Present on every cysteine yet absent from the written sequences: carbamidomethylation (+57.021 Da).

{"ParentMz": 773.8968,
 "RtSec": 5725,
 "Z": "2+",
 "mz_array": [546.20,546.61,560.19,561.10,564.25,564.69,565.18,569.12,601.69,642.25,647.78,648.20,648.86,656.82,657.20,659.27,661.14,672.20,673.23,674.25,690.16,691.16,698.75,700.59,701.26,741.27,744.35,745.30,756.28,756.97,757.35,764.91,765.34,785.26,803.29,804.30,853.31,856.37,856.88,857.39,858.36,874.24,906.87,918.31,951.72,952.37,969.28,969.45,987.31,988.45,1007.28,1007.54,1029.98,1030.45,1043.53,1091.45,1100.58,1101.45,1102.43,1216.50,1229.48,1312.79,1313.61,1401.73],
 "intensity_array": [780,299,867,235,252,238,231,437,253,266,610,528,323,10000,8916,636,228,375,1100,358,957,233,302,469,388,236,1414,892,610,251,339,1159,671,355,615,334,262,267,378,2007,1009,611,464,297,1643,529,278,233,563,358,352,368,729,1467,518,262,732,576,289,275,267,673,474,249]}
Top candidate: FSPDGWLALNDLAK
Estimated confidence: almost certain, 99%
PTMs: none
Formula: C72H107N17O21
Calculated mass: 1545.7827 Da
Explained intensity: 50%
Bonds covered: 9 of 13
Fragment assignments:
656.82 y(12)++
857.39 y(8)
744.35 y(7)
764.91 p-H2O++
673.23 y(6)
858.36 y(8) 13C
690.16 b(6)
745.30 y(7) 13C
560.19 y(5)
1100.58 y(10)
803.29 b(7)
874.24 b(8)
1101.45 b(10)
987.31 b(9)
1043.53 y(9)
672.20 b(6)-H2O
674.25 y(6) 13C
988.45 b(9) 13C
785.26 b(7)-H2O
804.30 b(7) 13C
1102.43 b(10) 13C
1216.50 b(11)
856.37 b(8)-H2O
561.10 y(5) 13C
969.45 b(9)-H2O
691.16 b(6) 13C

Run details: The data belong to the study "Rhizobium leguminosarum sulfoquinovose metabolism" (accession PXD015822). The sample was obtained from Rhizobium cf. leguminosarum. Whole-cell lysates in SDS buffer, acetone precipitation, urea/thiourea resuspension, TCEP reduction, chloroacetamide alkylation, overnight trypsin digestion, C18 StageTip cleanup; label-free DDA on LTQ Orbitrap Elite. Recorded for this sample: material: whole cell lysate; treatment: sulfoquinovose. Protease used: trypsin. The peptide ions were fragmented by CID; the mass spectrometer was LTQ Orbitrap Elite. Fragment m/z values are accurate only to about 0.5.